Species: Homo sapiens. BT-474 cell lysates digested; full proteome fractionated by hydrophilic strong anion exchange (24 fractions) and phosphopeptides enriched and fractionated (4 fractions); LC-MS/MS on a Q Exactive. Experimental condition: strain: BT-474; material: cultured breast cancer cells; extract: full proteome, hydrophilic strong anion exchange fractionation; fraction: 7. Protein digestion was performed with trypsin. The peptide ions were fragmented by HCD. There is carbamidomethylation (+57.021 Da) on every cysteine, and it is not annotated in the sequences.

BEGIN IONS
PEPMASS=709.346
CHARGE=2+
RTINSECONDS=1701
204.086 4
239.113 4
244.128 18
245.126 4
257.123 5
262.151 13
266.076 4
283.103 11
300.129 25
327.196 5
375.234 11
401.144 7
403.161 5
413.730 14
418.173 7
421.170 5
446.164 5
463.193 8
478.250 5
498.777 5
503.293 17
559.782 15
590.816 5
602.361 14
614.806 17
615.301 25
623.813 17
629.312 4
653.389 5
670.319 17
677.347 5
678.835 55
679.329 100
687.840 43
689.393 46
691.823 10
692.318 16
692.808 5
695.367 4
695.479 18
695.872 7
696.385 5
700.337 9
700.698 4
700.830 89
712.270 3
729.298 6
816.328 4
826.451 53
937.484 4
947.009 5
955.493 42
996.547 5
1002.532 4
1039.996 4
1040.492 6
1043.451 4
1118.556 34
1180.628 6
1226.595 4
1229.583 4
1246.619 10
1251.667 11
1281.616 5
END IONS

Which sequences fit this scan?
[+43.0058]-QQYEHSVQISR
Reliability: 99%
Runners-up: nothing close

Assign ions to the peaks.
700.830 p-NH3++ | 826.451 y7 | 689.393 y6 | 955.493 y8 | 1118.556 y9 | 615.301 y10-NH3++ | 300.129 b2 | 503.293 y4 | 614.806 y10-H2O++ | 623.813 y10++ | 559.782 y9++ | 413.730 y7++ | 602.361 y5 | 262.151 y2 | 283.103 b2-NH3 | 375.234 y3 | 1246.619 y10 | 700.337 p-H2O++ | 463.193 b3 | 729.298 b5 | 478.250 y8++ | 446.164 b3-NH3 | 421.170 internal QYE | 403.161 internal QYE-H2O | 1229.583 y10-NH3 | 1043.451 b8 | 816.328 b6 | 245.126 y2-NH3 | 937.484 y8-H2O | 712.270 b5-NH3

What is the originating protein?
SEC14-like protein 2 (SEC14L2, O76054), residues 276 to 286.

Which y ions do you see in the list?
y2, y3, y4, y5, y6, y7, y8, y9 and y10.